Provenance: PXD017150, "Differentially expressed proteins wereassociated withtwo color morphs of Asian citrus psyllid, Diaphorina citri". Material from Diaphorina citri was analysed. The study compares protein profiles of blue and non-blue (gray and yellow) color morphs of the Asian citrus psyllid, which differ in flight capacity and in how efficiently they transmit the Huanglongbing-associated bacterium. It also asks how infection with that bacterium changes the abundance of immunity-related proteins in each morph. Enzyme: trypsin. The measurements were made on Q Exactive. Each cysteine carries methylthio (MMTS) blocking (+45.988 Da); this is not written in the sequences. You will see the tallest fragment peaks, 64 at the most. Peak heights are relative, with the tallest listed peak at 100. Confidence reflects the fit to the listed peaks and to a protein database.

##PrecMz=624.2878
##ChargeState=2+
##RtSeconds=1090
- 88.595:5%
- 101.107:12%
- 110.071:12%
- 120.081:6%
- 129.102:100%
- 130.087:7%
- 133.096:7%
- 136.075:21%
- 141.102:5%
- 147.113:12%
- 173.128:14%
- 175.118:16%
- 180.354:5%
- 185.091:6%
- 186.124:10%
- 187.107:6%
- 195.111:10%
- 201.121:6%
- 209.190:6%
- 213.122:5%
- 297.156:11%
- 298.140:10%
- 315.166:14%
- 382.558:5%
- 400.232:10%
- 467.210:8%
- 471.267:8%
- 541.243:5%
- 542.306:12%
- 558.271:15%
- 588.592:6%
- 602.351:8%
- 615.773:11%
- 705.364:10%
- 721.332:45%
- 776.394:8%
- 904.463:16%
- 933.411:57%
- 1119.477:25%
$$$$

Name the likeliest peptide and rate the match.
KGEPDYGYYR
Posterior probability: 0.99

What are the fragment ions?
933.41 → y7
721.33 → y5
1119.48 → y9
136.08 → imm Y
175.12 → y1
558.27 → y4
315.17 → b3
101.11 → a1
297.16 → b3-H2O
615.77 → p-NH3²⁺
298.14 → b3-NH3
186.12 → b2
467.21 → y7²⁺
541.24 → y4-NH3
Likely co-fragmented peptide: VSSAGAAYAAAPGR [z=2] - b2 187.11, y4 400.23, y5 471.27, y6 542.31, y10 904.46